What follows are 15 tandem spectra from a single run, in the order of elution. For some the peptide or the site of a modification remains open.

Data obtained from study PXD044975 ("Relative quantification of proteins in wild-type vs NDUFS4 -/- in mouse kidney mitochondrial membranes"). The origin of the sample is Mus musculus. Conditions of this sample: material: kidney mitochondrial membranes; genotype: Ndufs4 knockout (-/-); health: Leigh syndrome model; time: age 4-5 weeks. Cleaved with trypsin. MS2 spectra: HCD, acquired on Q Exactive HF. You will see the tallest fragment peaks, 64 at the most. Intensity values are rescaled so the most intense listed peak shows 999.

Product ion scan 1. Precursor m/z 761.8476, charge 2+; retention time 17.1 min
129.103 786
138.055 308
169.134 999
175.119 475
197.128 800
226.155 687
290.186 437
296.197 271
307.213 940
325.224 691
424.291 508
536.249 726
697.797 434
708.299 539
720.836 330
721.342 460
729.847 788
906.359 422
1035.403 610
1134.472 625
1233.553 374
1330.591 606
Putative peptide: KPVVEM(ox)DGDEMTR (0.99)
Precursor mass error: +0.2 ppm
Assigned peaks: 175.119 [y1+], 536.249 [y4+], 708.299 [y6+], 697.797 [y12++], 226.155 [b2+], 325.224 [b3+], 424.291 [b4+], 906.359 [y8-CH4SO+], 1035.403 [y9-CH4SO+], 1134.472 [y10-CH4SO+], 1330.591 [y12-CH4SO+], 307.213 [b3-H2O+], 729.847 [p-CH4SO++], 169.134 [int(PV-CO)], 197.128 [int(PV)], 296.197 [int(PVV)]

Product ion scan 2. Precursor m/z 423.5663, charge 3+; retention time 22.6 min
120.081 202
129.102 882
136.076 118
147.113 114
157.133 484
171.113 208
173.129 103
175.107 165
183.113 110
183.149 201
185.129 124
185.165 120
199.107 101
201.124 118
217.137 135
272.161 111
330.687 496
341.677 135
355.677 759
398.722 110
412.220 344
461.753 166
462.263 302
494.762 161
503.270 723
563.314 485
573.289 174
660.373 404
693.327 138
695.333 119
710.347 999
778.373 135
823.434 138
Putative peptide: KVETDHIVTAVG (0.85); anything else (0.15)
Precursor mass error: -0.1 ppm
Assigned peaks: 175.107 [y2+], 573.289 [b5+], 710.347 [b6+], 355.677 [b6++], 823.434 [b7+], 412.220 [b7++], 461.753 [b8++], 693.327 [b6-NH3+], 503.270 [b9-H2O++], 272.161 [int(VTA)]

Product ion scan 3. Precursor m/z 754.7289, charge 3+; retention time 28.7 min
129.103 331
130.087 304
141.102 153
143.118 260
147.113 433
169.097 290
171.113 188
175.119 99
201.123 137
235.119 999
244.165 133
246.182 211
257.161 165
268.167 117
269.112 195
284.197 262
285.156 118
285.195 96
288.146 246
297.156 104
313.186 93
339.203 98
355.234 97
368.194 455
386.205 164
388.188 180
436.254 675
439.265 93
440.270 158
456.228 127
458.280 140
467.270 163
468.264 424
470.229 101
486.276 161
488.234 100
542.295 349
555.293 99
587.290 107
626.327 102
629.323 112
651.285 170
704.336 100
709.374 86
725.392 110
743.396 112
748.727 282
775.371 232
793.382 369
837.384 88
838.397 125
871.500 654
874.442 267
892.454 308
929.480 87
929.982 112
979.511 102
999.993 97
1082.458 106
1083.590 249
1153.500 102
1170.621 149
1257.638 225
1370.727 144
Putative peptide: HPAVSETAVISSPDPSRGEVVK (0.90)
Precursor mass error: -0.1 ppm
Assigned peaks: 147.113 [y1+], 246.182 [y2+], 871.500 [y8+], 436.254 [y8++], 1083.590 [y10+], 542.295 [y10++], 1170.621 [y11+], 1257.638 [y12+], 629.323 [y12++], 1370.727 [y13+], 929.480 [y18++], 235.119 [b2+], 793.382 [b8+], 892.454 [b9+], 129.103 [y1-H2O+], 130.087 [y1-NH3+], 288.146 [b3-H2O+], 704.336 [b7-H2O+], 775.371 [b8-H2O+], 388.188 [b8-H2O++], 874.442 [b9-H2O+], 999.993 [b20-H2O++], 748.727 [p-H2O+++], 141.102 [int(PA-CO)], 143.118 [int(AV-CO)], 169.097 [int(PA)], 171.113 [int(AV)], 201.123 [int(IS)], 268.167 [int(PAV)], 284.197 [int(AVI)], 626.327 [int(PSRGEV)], 929.982 [y18++ isotope]

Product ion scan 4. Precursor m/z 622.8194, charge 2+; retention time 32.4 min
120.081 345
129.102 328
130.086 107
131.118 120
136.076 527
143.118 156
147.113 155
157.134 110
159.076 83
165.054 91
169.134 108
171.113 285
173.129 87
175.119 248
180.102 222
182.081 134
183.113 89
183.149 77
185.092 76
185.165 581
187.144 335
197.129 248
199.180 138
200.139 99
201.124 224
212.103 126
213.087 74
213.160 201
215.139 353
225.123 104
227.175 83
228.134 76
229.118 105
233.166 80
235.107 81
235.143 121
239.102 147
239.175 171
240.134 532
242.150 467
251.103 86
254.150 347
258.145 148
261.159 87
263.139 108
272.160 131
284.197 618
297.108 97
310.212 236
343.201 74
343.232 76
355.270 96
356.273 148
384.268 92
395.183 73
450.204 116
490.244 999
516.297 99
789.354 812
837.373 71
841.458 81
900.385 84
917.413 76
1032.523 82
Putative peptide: LTIQPSDPMSR (0.99)
Precursor mass error: +0.9 ppm
Assigned peaks: 175.119 [y1+], 490.244 [y4+], 789.354 [y7+], 395.183 [y7++], 917.413 [y8+], 215.139 [b2+], 900.385 [y8-NH3+], 450.204 [y8-H2O++], 197.129 [b2-H2O+], 310.212 [b3-H2O+], 187.144 [a2+], 343.201 [int(TIQ)]

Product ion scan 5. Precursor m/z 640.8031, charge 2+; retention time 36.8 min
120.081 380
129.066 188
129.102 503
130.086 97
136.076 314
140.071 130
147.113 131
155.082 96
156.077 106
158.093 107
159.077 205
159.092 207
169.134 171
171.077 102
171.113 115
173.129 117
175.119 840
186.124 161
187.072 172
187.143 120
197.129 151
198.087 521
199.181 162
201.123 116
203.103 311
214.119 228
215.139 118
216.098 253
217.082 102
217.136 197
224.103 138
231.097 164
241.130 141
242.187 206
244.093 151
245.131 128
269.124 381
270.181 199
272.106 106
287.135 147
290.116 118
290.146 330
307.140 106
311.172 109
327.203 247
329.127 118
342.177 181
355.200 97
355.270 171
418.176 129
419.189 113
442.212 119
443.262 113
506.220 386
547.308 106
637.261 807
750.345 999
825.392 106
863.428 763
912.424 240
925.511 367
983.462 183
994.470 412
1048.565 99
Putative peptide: GASAMLIMSEDR (0.99)
Precursor mass error: +1.2 ppm
Assigned peaks: 175.119 [y1+], 290.146 [y2+], 419.189 [y3+], 506.220 [y4+], 637.261 [y5+], 750.345 [y6+], 863.428 [y7+], 994.470 [y8+], 129.066 [b2+], 216.098 [b3+], 287.135 [b4+], 418.176 [b5+], 158.093 [y1-NH3+], 198.087 [b3-H2O+], 269.124 [b4-H2O+], 159.077 [int(AS)], 217.082 [int(SE)], 217.136 [int(ML-CO)], 245.131 [int(ML)], 272.106 [int(SAM-H2O)], 290.116 [int(SAM)]

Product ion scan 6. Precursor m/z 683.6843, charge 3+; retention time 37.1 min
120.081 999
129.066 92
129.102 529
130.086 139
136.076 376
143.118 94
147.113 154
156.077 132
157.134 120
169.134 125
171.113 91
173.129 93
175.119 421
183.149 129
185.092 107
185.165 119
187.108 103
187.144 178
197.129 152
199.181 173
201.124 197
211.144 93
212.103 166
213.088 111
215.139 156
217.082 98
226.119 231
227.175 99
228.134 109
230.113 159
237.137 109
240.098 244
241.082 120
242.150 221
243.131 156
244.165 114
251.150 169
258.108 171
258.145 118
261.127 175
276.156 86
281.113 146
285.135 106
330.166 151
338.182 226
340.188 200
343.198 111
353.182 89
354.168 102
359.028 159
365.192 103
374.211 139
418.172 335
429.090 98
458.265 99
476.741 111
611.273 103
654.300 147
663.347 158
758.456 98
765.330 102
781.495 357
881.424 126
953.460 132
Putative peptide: QEILENKDVVVQHVHFD (0.90)
Precursor mass error: -0.8 ppm
Assigned peaks: 281.113 [y2+], 418.172 [y3+], 654.300 [y5+], 881.424 [y7+], 258.108 [b2+], 765.330 [y6-NH3+], 240.098 [b2-H2O+], 241.082 [b2-NH3+], 353.182 [b3-H2O+], 354.168 [b3-NH3+], 953.460 [b8-NH3+], 476.741 [b8-H2O++], 230.113 [a2+], 343.198 [a3+], 365.192 [int(VQH)], 120.081 [imm(F)]

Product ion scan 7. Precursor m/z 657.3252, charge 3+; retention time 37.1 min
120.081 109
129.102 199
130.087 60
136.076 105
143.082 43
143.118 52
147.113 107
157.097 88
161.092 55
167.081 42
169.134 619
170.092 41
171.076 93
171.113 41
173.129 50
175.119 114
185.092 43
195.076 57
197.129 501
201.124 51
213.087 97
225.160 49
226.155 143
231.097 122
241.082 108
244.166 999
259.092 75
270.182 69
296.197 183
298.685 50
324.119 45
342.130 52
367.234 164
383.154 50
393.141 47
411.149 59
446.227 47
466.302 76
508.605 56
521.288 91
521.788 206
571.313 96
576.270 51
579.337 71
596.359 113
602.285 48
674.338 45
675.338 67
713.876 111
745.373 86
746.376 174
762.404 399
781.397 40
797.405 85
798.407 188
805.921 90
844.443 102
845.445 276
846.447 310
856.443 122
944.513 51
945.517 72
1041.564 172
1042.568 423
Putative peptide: EETSPDGIMTEALPPARR (0.90)
Precursor mass error: -1.9 ppm
Assigned peaks: 175.119 [y1+], 596.359 [y5+], 298.685 [y5++], 571.313 [y10++], 713.876 [y13++], 762.404 [y14++], 805.921 [y15++], 856.443 [y16++], 259.092 [b2+], 579.337 [y5-NH3+], 797.405 [y15-NH3++], 241.082 [b2-H2O+], 342.130 [b3-H2O+], 231.097 [a2+]

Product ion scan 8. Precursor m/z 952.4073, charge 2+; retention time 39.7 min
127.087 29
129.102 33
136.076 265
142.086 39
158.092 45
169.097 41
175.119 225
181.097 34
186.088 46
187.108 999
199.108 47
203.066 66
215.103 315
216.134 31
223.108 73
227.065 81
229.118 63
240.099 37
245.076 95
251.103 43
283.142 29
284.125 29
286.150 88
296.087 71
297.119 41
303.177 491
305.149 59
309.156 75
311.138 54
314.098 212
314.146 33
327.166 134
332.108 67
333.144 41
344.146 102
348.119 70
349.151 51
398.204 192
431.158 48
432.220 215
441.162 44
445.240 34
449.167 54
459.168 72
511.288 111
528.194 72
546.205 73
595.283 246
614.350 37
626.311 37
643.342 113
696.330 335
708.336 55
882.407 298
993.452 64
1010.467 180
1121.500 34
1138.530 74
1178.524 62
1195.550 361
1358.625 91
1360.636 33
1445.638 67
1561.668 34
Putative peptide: DVEDSYGQQWTYEQR (0.99)
Precursor mass error: -1.0 ppm
Assigned peaks: 175.119 [y1+], 303.177 [y2+], 432.220 [y3+], 595.283 [y4+], 696.330 [y5+], 882.407 [y6+], 1010.467 [y7+], 1138.530 [y8+], 1195.550 [y9+], 1358.625 [y10+], 1445.638 [y11+], 215.103 [b2+], 344.146 [b3+], 459.168 [b4+], 546.205 [b5+], 158.092 [y1-NH3+], 286.150 [y2-NH3+], 993.452 [y7-NH3+], 1121.500 [y8-NH3+], 1178.524 [y9-NH3+], 441.162 [b4-H2O+], 528.194 [b5-H2O+], 187.108 [a2+], 186.088 [int(GQ)], 203.066 [int(DS)], 223.108 [int(SY-CO)], 227.065 [int(ED-H2O)], 229.118 [int(VE)], 245.076 [int(ED)], 251.103 [int(SY)], 314.098 [int(EDS-H2O)], 314.146 [int(GQQ)], 332.108 [int(EDS)], 349.151 [int(YGQ)], 136.076 [imm(Y)]

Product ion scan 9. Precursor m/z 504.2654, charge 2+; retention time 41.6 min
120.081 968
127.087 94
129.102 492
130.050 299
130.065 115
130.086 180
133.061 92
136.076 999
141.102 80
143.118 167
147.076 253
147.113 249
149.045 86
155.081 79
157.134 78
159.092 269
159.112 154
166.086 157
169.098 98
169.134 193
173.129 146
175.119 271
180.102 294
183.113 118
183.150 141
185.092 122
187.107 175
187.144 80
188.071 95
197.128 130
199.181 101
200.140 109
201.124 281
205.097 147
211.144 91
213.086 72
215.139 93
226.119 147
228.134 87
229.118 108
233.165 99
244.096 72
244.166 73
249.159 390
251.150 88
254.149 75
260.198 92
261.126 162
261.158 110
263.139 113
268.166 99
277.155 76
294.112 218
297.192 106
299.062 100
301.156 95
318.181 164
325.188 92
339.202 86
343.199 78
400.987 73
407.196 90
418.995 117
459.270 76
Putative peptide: YLGPAVLM(ox)Q (0.40); anything else (0.60)
Assigned peaks: 147.076 [y1+], 294.112 [y2+], 407.196 [y3+], 277.155 [b2+], 130.050 [y1-NH3+], 343.199 [y3-CH4SO+], 249.159 [a2+], 226.119 [int(GPA)], 268.166 [int(LGP)], 325.188 [int(GPAV)], 339.202 [int(LGPA)], 136.076 [imm(Y)]

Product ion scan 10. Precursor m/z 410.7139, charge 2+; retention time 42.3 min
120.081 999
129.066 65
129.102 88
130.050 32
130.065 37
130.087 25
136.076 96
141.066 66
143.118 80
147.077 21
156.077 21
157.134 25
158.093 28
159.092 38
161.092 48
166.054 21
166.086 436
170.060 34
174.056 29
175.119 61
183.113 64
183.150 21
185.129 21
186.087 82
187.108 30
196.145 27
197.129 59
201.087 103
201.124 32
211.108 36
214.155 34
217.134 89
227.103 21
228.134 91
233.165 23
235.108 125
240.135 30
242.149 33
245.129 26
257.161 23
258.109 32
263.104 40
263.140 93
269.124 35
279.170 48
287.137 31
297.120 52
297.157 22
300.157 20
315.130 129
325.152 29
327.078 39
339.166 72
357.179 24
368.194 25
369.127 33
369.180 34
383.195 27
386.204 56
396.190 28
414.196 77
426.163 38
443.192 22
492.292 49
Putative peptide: GGAEVQIF (0.95)
Precursor mass error: +0.7 ppm
Assigned peaks: 166.086 [y1+], 279.170 [y2+], 186.087 [b3+], 315.130 [b4+], 414.196 [b5+], 297.120 [b4-H2O+], 396.190 [b5-H2O+], 158.093 [a3+], 287.137 [a4+], 386.204 [a5+], 129.066 [int(GA)], 201.087 [int(AE)], 214.155 [int(QI-CO)], 228.134 [int(VQ)], 242.149 [int(QI)], 258.109 [int(GAE)], 300.157 [int(AEV)], 339.166 [int(EVQ-H2O)], 357.179 [int(EVQ)], 120.081 [imm(F)]

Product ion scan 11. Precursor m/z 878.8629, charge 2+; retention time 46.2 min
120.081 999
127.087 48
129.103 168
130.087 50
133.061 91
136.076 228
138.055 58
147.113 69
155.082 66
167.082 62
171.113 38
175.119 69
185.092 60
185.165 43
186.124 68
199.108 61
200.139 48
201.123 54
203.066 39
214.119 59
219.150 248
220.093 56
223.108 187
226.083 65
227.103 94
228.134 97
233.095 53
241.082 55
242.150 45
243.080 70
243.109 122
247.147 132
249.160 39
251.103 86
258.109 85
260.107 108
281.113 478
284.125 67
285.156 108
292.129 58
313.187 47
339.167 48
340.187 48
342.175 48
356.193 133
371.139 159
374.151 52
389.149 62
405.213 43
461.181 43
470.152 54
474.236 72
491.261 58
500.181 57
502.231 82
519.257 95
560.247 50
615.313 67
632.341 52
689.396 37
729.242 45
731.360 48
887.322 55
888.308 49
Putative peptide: EMQENDASMQNVVFD (0.60); anything else (0.40)
Assigned peaks: 281.113 [y2+], 389.149 [b3+], 243.080 [b2-H2O+], 371.139 [b3-H2O+], 500.181 [b4-H2O+], 729.242 [b6-H2O+], 887.322 [b8-H2O+], 888.308 [b8-NH3+], 233.095 [a2+], 313.187 [int(NVV)], 342.175 [int(QNV)], 374.151 [int(MQN)], 461.181 [int(SMQN)], 120.081 [imm(F)]

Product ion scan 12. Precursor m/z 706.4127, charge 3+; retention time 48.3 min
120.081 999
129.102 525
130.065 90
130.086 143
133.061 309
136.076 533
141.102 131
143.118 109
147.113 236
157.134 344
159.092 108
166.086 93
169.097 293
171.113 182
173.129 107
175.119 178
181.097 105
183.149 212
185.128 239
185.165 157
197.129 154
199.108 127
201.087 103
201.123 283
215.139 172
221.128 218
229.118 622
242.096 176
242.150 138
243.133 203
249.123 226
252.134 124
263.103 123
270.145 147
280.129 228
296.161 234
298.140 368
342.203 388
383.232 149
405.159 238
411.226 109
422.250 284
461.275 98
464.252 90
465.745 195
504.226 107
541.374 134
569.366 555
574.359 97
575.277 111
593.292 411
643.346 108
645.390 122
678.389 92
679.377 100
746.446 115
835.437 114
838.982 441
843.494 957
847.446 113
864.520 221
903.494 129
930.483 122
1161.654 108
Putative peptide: KVELVPPTPAEIPTAIQSVK (0.90)
Precursor mass error: +0.9 ppm
Assigned peaks: 147.113 [y1+], 461.275 [y4+], 574.359 [y5+], 645.390 [y6+], 746.446 [y7+], 843.494 [y8+], 422.250 [y8++], 569.366 [b5+], 864.520 [b8+], 1161.654 [b11+], 129.102 [y1-H2O+], 130.086 [y1-NH3+], 541.374 [a5+], 252.134 [int(TPA-H2O)], 270.145 [int(TPA)], 280.129 [int(PAE-H2O)], 296.161 [int(PPT)], 298.140 [int(PAE)], 342.203 [int(VEL)], 383.232 [int(IPTA)], 411.226 [int(PAEI)], 464.252 [int(PPTPA)], 593.292 [int(PPTPAE)]

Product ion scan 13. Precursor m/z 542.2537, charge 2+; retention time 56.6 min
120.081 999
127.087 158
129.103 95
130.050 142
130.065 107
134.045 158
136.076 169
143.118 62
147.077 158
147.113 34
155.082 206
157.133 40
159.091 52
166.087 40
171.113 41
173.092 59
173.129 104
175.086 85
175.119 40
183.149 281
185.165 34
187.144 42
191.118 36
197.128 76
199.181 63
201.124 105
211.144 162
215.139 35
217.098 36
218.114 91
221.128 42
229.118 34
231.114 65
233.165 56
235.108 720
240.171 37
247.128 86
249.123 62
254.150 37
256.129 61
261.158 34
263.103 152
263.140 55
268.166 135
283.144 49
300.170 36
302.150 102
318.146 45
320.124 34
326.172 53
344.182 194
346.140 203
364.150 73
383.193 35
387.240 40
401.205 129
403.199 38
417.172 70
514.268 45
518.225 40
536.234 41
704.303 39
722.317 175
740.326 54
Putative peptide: DFTATFGPLD (0.99)
Precursor mass error: +0.7 ppm
Assigned peaks: 134.045 [y1+], 247.128 [y2+], 344.182 [y3+], 401.205 [y4+], 263.103 [b2+], 364.150 [b3+], 536.234 [b5+], 740.326 [b7+], 229.118 [y2-H2O+], 326.172 [y3-H2O+], 383.193 [y4-H2O+], 346.140 [b3-H2O+], 518.225 [b5-H2O+], 722.317 [b7-H2O+], 235.108 [a2+], 127.087 [int(GP-CO)], 155.082 [int(GP)], 173.092 [int(TA)], 183.149 [int(PL-CO)], 211.144 [int(PL)], 221.128 [int(FT-CO)], 231.114 [int(FT-H2O)], 249.123 [int(FT)], 268.166 [int(GPL)], 302.150 [int(FGP)], 403.199 [int(TFGP)], 120.081 [imm(F)]

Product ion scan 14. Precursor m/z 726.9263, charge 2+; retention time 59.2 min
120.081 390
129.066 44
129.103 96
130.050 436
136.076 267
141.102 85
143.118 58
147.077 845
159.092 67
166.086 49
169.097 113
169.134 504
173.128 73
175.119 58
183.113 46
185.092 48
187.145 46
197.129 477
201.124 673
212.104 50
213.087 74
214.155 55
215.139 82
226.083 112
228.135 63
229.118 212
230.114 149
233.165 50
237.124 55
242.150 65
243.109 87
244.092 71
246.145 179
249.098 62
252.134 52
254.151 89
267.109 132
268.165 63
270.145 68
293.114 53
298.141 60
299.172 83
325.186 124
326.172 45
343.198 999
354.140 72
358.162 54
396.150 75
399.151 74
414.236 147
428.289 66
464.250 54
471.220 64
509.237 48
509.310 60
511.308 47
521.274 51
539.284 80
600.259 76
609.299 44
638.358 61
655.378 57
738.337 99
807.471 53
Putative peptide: QLGSLGVLGITAPVQ (0.98)
Precursor mass error: +2.2 ppm
Assigned peaks: 147.077 [y1+], 246.145 [y2+], 343.198 [y3+], 414.236 [y4+], 242.150 [b2+], 299.172 [b3+], 655.378 [b7+], 129.066 [y1-H2O+], 130.050 [y1-NH3+], 228.135 [y2-H2O+], 229.118 [y2-NH3+], 325.186 [y3-H2O+], 326.172 [y3-NH3+], 539.284 [b6-NH3+], 638.358 [b7-NH3+], 807.471 [b9-H2O+], 214.155 [a2+], 252.134 [int(TAP-H2O)], 268.165 [int(APV)], 270.145 [int(TAP)]

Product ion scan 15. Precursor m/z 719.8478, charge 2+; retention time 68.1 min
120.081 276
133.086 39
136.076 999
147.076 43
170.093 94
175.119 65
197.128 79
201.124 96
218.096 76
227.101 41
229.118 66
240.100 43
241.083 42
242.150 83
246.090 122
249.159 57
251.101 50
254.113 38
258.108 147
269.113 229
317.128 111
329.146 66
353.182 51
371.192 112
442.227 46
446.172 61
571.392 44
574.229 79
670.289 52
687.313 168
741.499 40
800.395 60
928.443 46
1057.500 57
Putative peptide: NMAEQIIQEIYS (0.99)
Precursor mass error: +0.0 ppm
Assigned peaks: 269.113 [y2+], 246.090 [b2+], 317.128 [b3+], 446.172 [b4+], 574.229 [b5+], 687.313 [b6+], 800.395 [b7+], 1057.500 [b9+], 251.101 [y2-H2O+], 670.289 [b6-NH3+], 218.096 [a2+], 240.100 [int(EQ-H2O)], 242.150 [int(QI)], 258.108 [int(EQ)], 329.146 [int(AEQ)], 353.182 [int(EQI-H2O)], 371.192 [int(EQI)], 442.227 [int(AEQI)], 136.076 [imm(Y)]